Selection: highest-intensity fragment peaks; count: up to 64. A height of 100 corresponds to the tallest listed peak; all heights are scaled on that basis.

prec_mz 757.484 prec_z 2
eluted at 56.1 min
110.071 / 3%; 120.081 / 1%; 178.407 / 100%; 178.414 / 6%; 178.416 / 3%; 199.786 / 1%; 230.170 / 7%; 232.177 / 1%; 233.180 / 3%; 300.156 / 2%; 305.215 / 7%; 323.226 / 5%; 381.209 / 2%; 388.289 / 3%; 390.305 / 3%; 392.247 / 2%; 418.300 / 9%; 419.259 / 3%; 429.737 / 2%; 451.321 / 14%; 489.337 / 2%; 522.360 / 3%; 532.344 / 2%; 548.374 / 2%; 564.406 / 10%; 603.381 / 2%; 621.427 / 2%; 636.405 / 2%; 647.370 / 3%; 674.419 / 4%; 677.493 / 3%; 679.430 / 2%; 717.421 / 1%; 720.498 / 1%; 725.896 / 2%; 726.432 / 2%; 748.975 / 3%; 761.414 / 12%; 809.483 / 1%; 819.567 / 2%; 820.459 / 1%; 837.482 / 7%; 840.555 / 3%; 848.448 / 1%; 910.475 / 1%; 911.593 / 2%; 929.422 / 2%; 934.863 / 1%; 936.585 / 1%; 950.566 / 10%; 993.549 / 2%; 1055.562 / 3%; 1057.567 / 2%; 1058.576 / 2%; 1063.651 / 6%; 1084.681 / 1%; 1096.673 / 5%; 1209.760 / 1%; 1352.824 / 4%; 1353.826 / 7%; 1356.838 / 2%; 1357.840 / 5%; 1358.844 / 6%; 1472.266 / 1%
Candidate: [TMTpro]-IANAYIIK[TMTpro]
Chance of being right: 99%
Mods: a TMTpro tag on the N-terminus and a TMTpro tag on K8; Calculated monoisotopic mass: 1512.9525 Da; Share of listed intensity explained: 29%; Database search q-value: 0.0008; From protein: Regulator of microtubule dynamics protein 1 (RMDN1, Q96DB5); Location: 184-191; Organism: Homo sapiens
Identified fragments: 305.215 = intact tag; 390.305 = a1; 418.300 = b1; 451.321 = y1; 489.337 = b2; 564.406 = y2; 603.381 = b3; 674.419 = b4; 677.493 = y3; 748.975 = prec-NH3²⁺; 809.483 = a5; 820.459 = b5-NH3; 837.482 = b5; 840.555 = y4; 911.593 = y5; 950.566 = b6; 1063.651 = b7; 1096.673 = y7

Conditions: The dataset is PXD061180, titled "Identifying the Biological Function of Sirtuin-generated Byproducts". Source organism: Homo sapiens. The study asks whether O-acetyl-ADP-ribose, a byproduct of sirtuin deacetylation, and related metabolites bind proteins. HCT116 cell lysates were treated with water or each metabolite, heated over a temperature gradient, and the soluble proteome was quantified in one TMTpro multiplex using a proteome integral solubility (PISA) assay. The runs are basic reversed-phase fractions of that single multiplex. Sample details: strain: HCT116; material: cell lysate; extract: soluble fraction after 48-58 °C heat gradient; multiplexed treatments: water control, O-acetyl-ADP-ribose, ADP-ribose, nicotinamide, NAD, AMP (1 mM each). Digested with trypsin. Run on Orbitrap Fusion Lumos, fragmented with HCD.